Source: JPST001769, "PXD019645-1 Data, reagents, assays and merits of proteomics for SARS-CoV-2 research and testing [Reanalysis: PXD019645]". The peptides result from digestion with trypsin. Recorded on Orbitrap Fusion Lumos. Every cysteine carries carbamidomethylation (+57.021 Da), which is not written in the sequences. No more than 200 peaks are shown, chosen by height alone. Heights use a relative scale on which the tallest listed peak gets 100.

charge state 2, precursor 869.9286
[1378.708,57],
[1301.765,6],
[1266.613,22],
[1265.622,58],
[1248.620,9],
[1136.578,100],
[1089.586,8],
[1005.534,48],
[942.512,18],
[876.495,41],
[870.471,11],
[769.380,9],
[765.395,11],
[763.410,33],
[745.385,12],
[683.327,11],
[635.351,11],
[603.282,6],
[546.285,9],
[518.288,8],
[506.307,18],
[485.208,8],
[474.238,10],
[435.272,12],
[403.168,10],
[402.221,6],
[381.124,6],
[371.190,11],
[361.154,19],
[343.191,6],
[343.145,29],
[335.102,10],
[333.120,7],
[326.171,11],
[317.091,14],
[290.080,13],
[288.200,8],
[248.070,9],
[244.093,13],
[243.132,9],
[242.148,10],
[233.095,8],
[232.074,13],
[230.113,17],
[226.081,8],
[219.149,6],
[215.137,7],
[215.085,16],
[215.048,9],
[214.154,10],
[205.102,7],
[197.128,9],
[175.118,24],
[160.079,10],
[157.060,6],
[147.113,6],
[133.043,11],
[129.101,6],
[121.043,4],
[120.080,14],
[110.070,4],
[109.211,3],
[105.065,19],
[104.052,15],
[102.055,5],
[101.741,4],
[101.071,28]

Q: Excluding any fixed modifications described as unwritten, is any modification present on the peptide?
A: No.

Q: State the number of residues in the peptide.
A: Peptide length = 14 residues.

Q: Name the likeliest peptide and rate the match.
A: MTQLEMEIQEAFLR
Certainty: 0.99

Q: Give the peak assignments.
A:
| m/z | ion |
|---|---|
| 175.118 | y1 +R |
| 288.200 | y2 +L |
| 435.272 | y3 +F |
| 506.307 | y4 +A |
| 635.351 | y5 +E |
| 763.410 | y6 +Q |
| 876.495 | y7 +I |
| 1005.534 | y8 +E |
| 1136.578 | y9 +M |
| 1265.622 | y10 +E |
| 1378.708 | y11 +L |
| 233.095 | b2 +MT |
| 361.154 | b3 +Q |
| 474.238 | b4 +L |
| 603.282 | b5 +E |
| 215.085 | b2-H2O |
| 343.145 | b3-H2O |
| 205.102 | a2 |
| 214.154 | int. QL-CO |
| 215.137 | int. LE-CO |
| 230.113 | int. TQ |
| 242.148 | int. QL |
| 243.132 | int. LE |
| 371.190 | int. QLE |
| 101.071 | imm(Q) |
| 102.055 | imm(E) |
| 104.052 | imm(M) |
| 120.080 | imm(F) |

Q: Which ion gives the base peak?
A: The signal at m/z 1136.578 is annotated y9: the last 9 residues (MEIQEAFLR), charge 1+.

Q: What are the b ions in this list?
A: b2, b3, b4 and b5.

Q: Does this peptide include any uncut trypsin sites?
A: No missed sites.

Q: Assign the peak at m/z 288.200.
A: The ion y2 accounts for m/z 288.200: the last 2 residues (LR), charge 1+.